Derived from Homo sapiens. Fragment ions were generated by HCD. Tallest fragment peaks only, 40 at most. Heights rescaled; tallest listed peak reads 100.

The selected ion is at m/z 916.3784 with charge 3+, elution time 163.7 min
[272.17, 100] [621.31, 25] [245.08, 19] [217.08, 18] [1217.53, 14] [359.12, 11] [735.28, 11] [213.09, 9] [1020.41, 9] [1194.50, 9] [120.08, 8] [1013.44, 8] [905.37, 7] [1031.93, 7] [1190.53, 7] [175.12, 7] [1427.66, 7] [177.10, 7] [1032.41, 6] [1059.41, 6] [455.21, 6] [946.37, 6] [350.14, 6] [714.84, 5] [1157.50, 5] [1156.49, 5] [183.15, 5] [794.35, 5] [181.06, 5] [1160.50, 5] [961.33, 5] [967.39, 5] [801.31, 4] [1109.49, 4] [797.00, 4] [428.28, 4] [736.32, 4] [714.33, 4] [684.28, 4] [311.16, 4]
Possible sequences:
1) DENPDIEC[Carbamidomethyl]ADC[Carbamidomethyl]PIGFYNDPHDPR selected as M+1 (confidence 90%)
Theoretical neutral mass: 2745.1071 Da | Share of listed intensity explained: 73% | Bonds covered: 12 of 22 | Protein's organism: Homo sapiens
Fragment matches: 272.17: y2+, 621.31: y5+, 245.08: b2+, 217.08: a2+, 1217.53: y10+, 359.12: b3+, 213.09: PD internal, 1194.50: y20++, 120.08: Imm-F, 1013.44: y8+, 1031.93: y17++, 175.12: y1+, 1427.66: y12+, 455.21: PDIE internal, 350.14: DPH internal, 714.84: y12++ 13C, 794.35: y13++, 1160.50: y9+, 967.39: y16++, 714.33: y12++, 684.28: b6+, 311.16: y5++